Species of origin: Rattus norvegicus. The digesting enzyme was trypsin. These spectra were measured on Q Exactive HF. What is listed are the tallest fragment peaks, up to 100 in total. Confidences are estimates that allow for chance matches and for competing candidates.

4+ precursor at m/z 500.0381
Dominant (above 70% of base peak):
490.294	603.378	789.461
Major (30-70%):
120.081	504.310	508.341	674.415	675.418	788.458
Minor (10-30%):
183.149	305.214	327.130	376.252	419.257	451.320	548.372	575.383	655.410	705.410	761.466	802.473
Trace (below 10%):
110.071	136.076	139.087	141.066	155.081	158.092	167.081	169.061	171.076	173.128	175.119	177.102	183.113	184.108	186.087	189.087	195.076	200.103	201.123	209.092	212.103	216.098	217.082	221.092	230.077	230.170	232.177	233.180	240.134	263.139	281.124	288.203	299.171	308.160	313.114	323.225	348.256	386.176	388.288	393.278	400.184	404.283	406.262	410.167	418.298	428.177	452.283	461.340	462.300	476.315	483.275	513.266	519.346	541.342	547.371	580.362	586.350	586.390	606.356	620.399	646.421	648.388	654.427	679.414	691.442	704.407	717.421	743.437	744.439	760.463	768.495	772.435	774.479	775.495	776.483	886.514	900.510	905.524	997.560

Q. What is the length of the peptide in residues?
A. It has 14 residues.

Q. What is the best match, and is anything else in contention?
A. [TMTpro]-AQVAQPGGDTIFGK[TMTpro]
How sure: 0.99
Alternative assignments: none close

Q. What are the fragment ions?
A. 603.38 b3, 674.42 b4, 120.08 Imm-F, 504.31 b2, 508.34 y2, 802.47 b5, 451.32 y1, 655.41 y3, 327.13 int PGGD, 575.38 a3, 376.25 b1, 305.21 tag ion, 646.42 a4, 212.10 int PGG, 428.18 int PGGDT, 348.26 a1, 774.48 a5, 476.32 a2, 586.35 b3-NH3, 768.50 y4, 230.08 int GGD, 299.17 int QVA
Likely co-fragmented peptide: [TMTpro]-TIEGVTVTSQMPK[TMTpro] (4+, m/z 500.54): 519.35 b2, 548.37 y2, 648.39 b3, 679.41 y3, 705.41 b4, 905.52 b6